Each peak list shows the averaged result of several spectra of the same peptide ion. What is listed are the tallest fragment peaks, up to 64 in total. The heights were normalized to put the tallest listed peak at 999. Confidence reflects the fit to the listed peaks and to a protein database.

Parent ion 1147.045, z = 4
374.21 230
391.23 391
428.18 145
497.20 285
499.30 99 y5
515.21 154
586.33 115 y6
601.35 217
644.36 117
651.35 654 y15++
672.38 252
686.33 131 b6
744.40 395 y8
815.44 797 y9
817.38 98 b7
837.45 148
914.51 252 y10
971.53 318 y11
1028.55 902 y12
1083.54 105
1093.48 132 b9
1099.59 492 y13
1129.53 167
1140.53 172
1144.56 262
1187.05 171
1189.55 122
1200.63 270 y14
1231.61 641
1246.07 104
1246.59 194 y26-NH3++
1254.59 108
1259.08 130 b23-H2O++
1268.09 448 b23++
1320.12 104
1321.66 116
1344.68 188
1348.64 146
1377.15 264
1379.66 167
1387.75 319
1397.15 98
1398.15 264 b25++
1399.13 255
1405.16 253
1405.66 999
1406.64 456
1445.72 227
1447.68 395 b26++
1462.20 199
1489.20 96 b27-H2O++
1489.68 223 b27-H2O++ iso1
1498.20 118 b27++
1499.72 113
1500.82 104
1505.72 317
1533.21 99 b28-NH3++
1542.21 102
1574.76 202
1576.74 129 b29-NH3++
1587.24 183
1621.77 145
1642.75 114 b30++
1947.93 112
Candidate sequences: {"Q[Gln->pyro-Glu]RGDFVMFEGAQGTLLDIDHGTYPYVTSSN[Deamidated]TTAGGVATGSGLGPR": "90%"}
Modifications: cyclisation to pyroglutamate on Q1 and deamidation on N30; Calculated mass: 4584.1503 Da; Organism: Escherichia coli; Order not shown by the fragments: Q1-V6, F8-E9, G10-Y23, P24-Y25, S28-N30, T38-G39, G41-R45

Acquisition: The sample was sourced from Escherichia coli. For these spectra the fragmentation method was HCD.